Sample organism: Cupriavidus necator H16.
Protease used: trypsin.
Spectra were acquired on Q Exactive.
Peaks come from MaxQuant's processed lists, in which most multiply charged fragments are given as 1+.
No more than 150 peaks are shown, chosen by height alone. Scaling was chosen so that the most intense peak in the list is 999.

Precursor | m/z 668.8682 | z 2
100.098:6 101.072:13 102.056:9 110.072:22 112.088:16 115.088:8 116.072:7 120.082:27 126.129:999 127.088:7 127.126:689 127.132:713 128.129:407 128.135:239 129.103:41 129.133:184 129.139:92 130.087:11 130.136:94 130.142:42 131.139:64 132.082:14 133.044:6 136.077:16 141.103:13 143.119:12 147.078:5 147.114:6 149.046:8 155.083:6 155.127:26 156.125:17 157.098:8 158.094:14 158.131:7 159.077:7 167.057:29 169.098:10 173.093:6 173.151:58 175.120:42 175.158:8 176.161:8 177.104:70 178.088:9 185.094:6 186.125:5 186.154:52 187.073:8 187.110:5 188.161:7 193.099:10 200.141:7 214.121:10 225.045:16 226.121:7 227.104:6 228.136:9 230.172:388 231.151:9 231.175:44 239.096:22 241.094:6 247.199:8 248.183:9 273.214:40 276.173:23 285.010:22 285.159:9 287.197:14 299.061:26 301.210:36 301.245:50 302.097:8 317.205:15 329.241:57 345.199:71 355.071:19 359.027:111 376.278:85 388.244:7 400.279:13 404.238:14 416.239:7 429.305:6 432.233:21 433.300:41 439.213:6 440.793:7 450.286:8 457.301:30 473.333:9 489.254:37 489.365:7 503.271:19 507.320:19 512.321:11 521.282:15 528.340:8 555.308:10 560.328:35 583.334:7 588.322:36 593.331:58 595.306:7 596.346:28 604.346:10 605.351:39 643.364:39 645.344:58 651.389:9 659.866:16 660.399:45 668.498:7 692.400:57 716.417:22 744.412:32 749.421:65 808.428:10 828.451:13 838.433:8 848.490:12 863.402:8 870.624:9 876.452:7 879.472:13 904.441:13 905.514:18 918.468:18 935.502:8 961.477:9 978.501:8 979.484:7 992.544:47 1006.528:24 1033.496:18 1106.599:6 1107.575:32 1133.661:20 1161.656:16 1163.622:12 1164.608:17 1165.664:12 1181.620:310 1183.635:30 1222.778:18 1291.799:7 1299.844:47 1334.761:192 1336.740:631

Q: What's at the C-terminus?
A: Lysine, symbol K.

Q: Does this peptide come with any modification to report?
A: Yes, as follows: a TMT 6/10/11-plex tag on the N-terminus, carbamidomethylation on C7 and a TMT 6/10/11-plex tag on K9.

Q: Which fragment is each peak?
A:
| m/z | ion |
|---|---|
| 126.129 | tag reporter |
| 127.132 | tag reporter |
| 127.126 | tag reporter |
| 1336.740 | parent |
| 128.129 | tag reporter |
| 230.172 | tag ion |
| 128.135 | tag reporter |
| 129.133 | tag reporter |
| 130.136 | tag reporter |
| 129.139 | tag reporter |
| 376.278 | y1 |
| 345.199 | b1 |
| 749.421 | y5 |
| 131.139 | tag reporter |
| 645.344 | b5 |
| 593.331 | y3 |
| 692.400 | y4 |
| 992.544 | y8 |
| 231.175 | tag ion isotope |
| 130.142 | tag reporter |
| 433.300 | y2 |
| 489.254 | b3 |
| 588.322 | b4 |
| 560.328 | a4 |
| 744.412 | b6 |
| 716.417 | a6 |
| 432.233 | b2 |
| 905.514 | y7 |
| 659.866 | parent-H2O++ |
| 317.205 | a1 |
| 404.238 | a2 |
| 904.441 | b7 |
| 848.490 | y6 |
| 416.239 | y6-NH3++ |
| 876.452 | a7 |
| 133.044 | immonium C(cam) |

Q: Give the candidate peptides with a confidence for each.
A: [+229.1629]-DSGVGVC[+57.0215]GK[+229.1629]
Confidence in the match: 99%